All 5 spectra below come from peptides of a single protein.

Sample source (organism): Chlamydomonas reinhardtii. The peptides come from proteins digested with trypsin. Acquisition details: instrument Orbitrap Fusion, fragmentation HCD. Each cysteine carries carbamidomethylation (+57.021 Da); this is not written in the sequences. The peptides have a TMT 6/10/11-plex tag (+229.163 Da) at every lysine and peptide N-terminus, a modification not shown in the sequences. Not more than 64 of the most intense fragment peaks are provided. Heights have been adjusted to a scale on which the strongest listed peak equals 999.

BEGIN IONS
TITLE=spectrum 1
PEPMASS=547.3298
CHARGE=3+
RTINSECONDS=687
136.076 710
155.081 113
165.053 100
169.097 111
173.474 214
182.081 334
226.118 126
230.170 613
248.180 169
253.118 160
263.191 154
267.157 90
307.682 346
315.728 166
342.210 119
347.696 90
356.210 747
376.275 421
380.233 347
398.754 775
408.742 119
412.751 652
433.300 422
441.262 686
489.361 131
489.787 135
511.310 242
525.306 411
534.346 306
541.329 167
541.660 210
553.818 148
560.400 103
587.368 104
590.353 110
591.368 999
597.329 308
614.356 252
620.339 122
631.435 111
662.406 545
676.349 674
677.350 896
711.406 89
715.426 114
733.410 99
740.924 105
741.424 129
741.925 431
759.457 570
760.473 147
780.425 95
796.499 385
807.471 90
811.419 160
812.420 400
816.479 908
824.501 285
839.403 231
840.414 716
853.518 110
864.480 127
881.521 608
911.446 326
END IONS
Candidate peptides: {"RGGNPLGPAGTGK": "very high"}
Matched peaks: [(155.081, "internal-GP"), (169.097, "internal-PA"), (226.118, "internal-GPA"), (230.170, "whole tag"), (307.682, "b4^2+"), (347.696, "b5-NH3^2+"), (356.210, "b5^2+"), (376.275, "y1"), (380.233, "y6^2+"), (408.742, "y7^2+"), (412.751, "b6^2+"), (433.300, "y2"), (441.262, "b7^2+"), (489.787, "b8^2+"), (525.306, "b9^2+"), (534.346, "y3"), (541.329, "p-H2O^3+"), (541.660, "p-H2O^3+ M+1"), (553.818, "b10^2+"), (591.368, "y4"), (597.329, "b4-NH3"), (614.356, "b4"), (662.406, "y5"), (711.406, "b5"), (759.457, "y6"), (796.499, "a6"), (807.471, "b6-NH3"), (816.479, "y7"), (824.501, "b6"), (853.518, "a7"), (864.480, "b7-NH3"), (881.521, "b7")]

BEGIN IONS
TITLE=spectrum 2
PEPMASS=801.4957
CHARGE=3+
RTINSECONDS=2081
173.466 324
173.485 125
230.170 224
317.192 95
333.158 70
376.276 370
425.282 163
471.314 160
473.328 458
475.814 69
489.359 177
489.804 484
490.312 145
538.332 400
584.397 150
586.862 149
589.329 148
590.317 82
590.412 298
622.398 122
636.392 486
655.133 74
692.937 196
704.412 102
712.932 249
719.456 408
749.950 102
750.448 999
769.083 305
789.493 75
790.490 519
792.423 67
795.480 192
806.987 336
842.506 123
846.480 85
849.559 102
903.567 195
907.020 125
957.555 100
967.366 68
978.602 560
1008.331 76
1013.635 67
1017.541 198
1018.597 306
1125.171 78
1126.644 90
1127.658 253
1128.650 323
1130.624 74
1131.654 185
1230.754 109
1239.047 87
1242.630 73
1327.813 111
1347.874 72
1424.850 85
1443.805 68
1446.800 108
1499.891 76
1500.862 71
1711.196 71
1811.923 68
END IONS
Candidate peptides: {"KYVEPPVLDLAETLK": "high"}
Matched peaks: [(230.170, "whole tag"), (376.276, "y1"), (425.282, "b3^2+"), (489.359, "y2"), (489.804, "b4^2+"), (538.332, "b5^2+"), (586.862, "b6^2+"), (590.412, "y3"), (636.392, "b7^2+"), (692.937, "b8^2+"), (704.412, "y11-NH3^2+"), (712.932, "y11^2+"), (719.456, "y4"), (750.448, "b9^2+"), (790.490, "y5"), (795.480, "p-H2O^3+"), (806.987, "b10^2+"), (842.506, "b11^2+"), (849.559, "b3"), (903.567, "y6"), (907.020, "b12^2+"), (957.555, "b13^2+"), (978.602, "b4"), (1018.597, "y7"), (1230.754, "y9"), (1327.813, "y10"), (1424.850, "y11"), (1499.891, "b9")]
Probably mixed in: AAVLPFELVDAAR/2 at m/z 800.97, with y3 317.192, b3 471.314, b4 584.397, y9 1017.541, y10 1130.624

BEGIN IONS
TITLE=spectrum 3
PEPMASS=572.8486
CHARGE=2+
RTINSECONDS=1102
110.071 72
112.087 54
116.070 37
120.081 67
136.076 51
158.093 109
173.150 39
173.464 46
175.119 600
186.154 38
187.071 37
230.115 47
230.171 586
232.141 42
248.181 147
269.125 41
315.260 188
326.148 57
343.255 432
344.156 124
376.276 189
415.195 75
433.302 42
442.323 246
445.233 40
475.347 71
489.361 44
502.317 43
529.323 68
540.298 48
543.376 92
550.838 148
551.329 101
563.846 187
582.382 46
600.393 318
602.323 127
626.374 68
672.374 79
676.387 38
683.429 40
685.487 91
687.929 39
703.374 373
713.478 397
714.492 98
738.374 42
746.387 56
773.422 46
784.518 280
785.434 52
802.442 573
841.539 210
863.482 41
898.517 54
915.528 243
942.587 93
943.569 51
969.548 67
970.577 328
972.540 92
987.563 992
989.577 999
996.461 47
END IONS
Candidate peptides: {"LVTGLAGER": "very high"}
Matched peaks: [(112.087, "Imm-R-NH3"), (158.093, "y1-NH3"), (175.119, "y1"), (187.071, "internal-GE"), (230.171, "whole tag"), (315.260, "a1"), (343.255, "b1"), (344.156, "y3-NH3"), (415.195, "y4-NH3"), (442.323, "b2"), (543.376, "b3"), (563.846, "p-H2O^2+"), (582.382, "b4-H2O"), (600.393, "b4"), (602.323, "y6"), (685.487, "a5"), (703.374, "y7"), (713.478, "b5"), (784.518, "b6"), (802.442, "y8"), (841.539, "b7"), (942.587, "a8"), (970.577, "b8")]

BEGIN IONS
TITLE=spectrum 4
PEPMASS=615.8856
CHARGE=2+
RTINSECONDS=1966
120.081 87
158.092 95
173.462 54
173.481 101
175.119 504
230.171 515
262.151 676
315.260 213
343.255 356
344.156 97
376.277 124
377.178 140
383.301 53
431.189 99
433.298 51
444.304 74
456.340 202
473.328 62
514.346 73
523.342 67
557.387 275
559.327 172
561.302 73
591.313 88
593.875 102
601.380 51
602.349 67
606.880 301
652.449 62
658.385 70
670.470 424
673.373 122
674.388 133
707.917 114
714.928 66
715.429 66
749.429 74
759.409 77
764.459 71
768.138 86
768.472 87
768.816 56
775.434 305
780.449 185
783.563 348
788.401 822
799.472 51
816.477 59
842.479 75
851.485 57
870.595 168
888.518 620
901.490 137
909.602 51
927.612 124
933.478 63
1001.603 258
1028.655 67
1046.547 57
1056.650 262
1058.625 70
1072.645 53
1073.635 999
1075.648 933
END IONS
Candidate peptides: {"LLTLLSGER": "very high"}
Matched peaks: [(158.092, "y1-NH3"), (175.119, "y1"), (230.171, "whole tag"), (315.260, "a1"), (343.255, "b1"), (344.156, "y3-NH3"), (431.189, "y4-NH3"), (456.340, "b2"), (557.387, "b3"), (561.302, "y5"), (606.880, "p-H2O^2+"), (652.449, "b4-H2O"), (670.470, "b4"), (674.388, "y6"), (775.434, "y7"), (783.563, "b5"), (870.595, "b6"), (888.518, "y8"), (909.602, "b7-H2O"), (927.612, "b7"), (1028.655, "a8"), (1056.650, "b8")]

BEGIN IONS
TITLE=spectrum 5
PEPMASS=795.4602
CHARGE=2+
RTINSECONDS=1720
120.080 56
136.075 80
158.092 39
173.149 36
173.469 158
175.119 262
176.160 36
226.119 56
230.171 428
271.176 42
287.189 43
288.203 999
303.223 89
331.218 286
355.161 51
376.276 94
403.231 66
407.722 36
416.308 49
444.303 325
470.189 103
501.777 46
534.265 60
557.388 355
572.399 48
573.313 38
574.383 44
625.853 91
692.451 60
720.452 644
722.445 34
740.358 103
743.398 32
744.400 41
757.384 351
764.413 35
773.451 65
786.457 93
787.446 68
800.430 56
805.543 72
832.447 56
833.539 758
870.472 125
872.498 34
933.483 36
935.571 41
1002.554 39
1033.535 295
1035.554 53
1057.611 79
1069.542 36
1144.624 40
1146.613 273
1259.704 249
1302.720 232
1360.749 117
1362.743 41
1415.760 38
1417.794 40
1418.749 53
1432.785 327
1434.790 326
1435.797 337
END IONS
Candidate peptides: {"TILYIPQEDLR": "very high"}
Matched peaks: [(136.075, "Imm-Y"), (158.092, "y1-NH3"), (175.119, "y1"), (226.119, "internal-PQ"), (230.171, "whole tag"), (271.176, "y2-NH3"), (288.203, "y2"), (303.223, "a1"), (331.218, "b1"), (355.161, "internal-PQE"), (403.231, "y3"), (416.308, "a2"), (444.303, "b2"), (470.189, "internal-PQED"), (557.388, "b3"), (692.451, "a4"), (720.452, "b4"), (740.358, "y6-NH3"), (757.384, "y6"), (786.457, "p-H2O^2+"), (805.543, "a5"), (833.539, "b5"), (870.472, "y7"), (1033.535, "y8"), (1146.613, "y9"), (1259.704, "y10"), (1302.720, "b9")]

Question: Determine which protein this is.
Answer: Dynein-1-beta heavy chain, flagellar inner arm I1 complex (DHC10, Q9MBF8).